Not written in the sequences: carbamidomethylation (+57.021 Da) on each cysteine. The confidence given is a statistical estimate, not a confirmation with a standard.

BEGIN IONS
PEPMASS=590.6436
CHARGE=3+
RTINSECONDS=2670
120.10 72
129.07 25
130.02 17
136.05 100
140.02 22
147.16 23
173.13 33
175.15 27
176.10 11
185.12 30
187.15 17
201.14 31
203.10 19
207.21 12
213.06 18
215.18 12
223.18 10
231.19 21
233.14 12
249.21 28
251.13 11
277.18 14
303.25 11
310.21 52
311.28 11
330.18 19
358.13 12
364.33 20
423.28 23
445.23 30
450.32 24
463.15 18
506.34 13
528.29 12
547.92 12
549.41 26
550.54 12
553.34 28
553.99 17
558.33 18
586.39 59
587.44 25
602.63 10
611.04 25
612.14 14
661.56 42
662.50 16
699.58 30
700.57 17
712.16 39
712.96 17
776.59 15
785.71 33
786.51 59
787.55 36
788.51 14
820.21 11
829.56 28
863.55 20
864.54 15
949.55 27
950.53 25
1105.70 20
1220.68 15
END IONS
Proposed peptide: LSFTTDGGQSNLVFKR
Confidence: very strong, 99%
Alternative assignments: nothing close
PTMs: none
Formula: C78H124N22O25
Bonds covered: 11 of 15
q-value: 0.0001
Protein match: DOMON domain-containing protein (A0A913WWY9)
Location: 105-120
Protein's organism: Exaiptasia diaphana
Order taken from the database: L1-S2, G7-Q9, N11-L12
Ion assignments: 120.10 -> Imm-F, 173.13 -> a2, 175.15 -> y1, 201.14 -> b2, 303.25 -> y2, 330.18 -> b3-H2O, 445.23 -> b9-H2O++, 450.32 -> y3, 549.41 -> y4, 550.54 -> y4 M+1, 553.34 -> y10++ or y15+++, 611.04 -> y11++, 661.56 -> y12++, 712.16 -> y13++, 776.59 -> y6, 785.71 -> y14++, 863.55 -> y7, 1105.70 -> y10, 1220.68 -> y11

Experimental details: The specimen is from Exaiptasia diaphana. Sample details: material: host tissue fraction (symbionts removed). Proteins were proteolysed with trypsin. For these measurements the instrument was Orbitrap Fusion Lumos and fragmentation was done by HCD. Expect fragment mass errors of up to 0.5 m/z.